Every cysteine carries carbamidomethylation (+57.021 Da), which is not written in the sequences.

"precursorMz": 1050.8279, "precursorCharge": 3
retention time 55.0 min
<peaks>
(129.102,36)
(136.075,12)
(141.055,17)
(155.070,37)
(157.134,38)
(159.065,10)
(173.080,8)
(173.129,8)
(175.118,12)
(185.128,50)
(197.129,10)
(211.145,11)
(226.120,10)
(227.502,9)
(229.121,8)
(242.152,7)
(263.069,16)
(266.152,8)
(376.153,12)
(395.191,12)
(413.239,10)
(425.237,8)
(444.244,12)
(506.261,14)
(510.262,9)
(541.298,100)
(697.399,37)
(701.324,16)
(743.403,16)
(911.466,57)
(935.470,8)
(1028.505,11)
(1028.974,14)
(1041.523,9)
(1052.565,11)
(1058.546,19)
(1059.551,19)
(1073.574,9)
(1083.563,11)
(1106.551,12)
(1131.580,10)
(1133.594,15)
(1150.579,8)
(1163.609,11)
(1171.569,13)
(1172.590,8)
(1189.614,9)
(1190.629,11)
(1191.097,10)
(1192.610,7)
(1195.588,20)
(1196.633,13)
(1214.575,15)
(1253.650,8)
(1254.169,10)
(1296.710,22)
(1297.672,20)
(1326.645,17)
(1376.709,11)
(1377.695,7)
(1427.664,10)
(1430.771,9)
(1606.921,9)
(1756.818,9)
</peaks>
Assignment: ALIDM[Oxidation]YSEGVADLGEMIMHFPLCPPAEK [very strong, 99%]
Chemical formula: C139H216N32O43S4
Monoisotopic mass: 3149.4582 Da
Source protein: Glutathione S-transferase A1 (GSTA1, Q28035)
Position in protein: 90-117
Protein's organism: Bos taurus
Residues whose order the peaks leave open: A1-L2, I3-D4, M5-Y6, S7-E8, G9-V10, A11-D12, G14-I17, P21-L22, P25-K28
Annotated peaks:
<peaks>
(129.102,36) <y1-H2O+>
(136.075,12) <imm. Y>
(141.055,17) <n/a>
(155.070,37) <n/a>
(157.134,38) <a2+>
(159.065,10) <n/a>
(173.080,8) <n/a>
(173.129,8) <n/a>
(175.118,12) <n/a>
(185.128,50) <b2+>
(197.129,10) <n/a>
(211.145,11) <int PL>
(226.120,10) <n/a>
(227.502,9) <n/a>
(229.121,8) <int ID>
(242.152,7) <n/a>
(263.069,16) <int DM[Oxidation]>
(266.152,8) <int PPA>
(376.153,12) <int IDM[Oxidation]>
(395.191,12) <int PPAE>
(413.239,10) <b4+>
(425.237,8) <n/a>
(444.244,12) <y4+>
(506.261,14) <n/a>
(510.262,9) <n/a>
(541.298,100) <y5+>
(697.399,37) <n/a>
(701.324,16) <y6+>
(743.403,16) <n/a>
(911.466,57) <y8+>
(935.470,8) <y16++>
(1028.505,11) <y18++>
(1028.974,14) <n/a>
(1041.523,9) <y9-NH3+>
(1052.565,11) <n/a>
(1058.546,19) <y9+>
(1059.551,19) <y9+ isotope>
(1073.574,9) <n/a>
(1083.563,11) <n/a>
(1106.551,12) <y20++>
(1131.580,10) <n/a>
(1133.594,15) <n/a>
(1150.579,8) <n/a>
(1163.609,11) <n/a>
(1171.569,13) <n/a>
(1172.590,8) <n/a>
(1189.614,9) <n/a>
(1190.629,11) <n/a>
(1191.097,10) <n/a>
(1192.610,7) <n/a>
(1195.588,20) <y10+>
(1196.633,13) <n/a>
(1214.575,15) <y22++>
(1253.650,8) <n/a>
(1254.169,10) <n/a>
(1296.710,22) <n/a>
(1297.672,20) <n/a>
(1326.645,17) <y11+>
(1376.709,11) <n/a>
(1377.695,7) <n/a>
(1427.664,10) <n/a>
(1430.771,9) <n/a>
(1606.921,9) <n/a>
(1756.818,9) <y15+>
</peaks>

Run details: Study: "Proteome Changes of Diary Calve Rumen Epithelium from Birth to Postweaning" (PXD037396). Sample: Bos taurus. Experimental condition: strain: Holstein; material: rumen epithelium. The proteins had been digested by trypsin. The instrument was Q Exactive HF, and the fragmentation method was HCD.